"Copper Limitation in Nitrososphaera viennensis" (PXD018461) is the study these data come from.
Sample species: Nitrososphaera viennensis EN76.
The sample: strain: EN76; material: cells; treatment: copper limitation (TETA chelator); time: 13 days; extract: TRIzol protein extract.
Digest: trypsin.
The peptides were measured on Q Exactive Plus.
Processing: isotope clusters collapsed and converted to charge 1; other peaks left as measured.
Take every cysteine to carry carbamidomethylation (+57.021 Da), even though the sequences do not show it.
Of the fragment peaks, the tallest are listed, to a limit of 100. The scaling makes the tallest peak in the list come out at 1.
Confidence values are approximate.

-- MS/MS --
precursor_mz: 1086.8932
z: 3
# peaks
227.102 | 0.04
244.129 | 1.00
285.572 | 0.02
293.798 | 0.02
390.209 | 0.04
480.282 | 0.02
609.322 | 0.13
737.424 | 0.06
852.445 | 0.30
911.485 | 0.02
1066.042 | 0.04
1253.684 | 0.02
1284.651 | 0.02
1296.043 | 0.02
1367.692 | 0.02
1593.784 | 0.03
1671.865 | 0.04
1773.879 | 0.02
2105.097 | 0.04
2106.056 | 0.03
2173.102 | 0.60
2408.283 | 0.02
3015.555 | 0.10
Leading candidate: ISNRITNEVEGATWVTYAVSSKPPATIEPQ
Est. probability: 60%
Neutral mass: 3257.658 Da
Labelled peaks:
y2: 244.13
y8: 852.45
y12: 1253.68
b12: 1284.65
b19: 2105.10
b28: 3015.56
y2-17: 227.10
b13-18: 1367.69
internal-PPATI: 480.28
internal-PPATIE: 609.32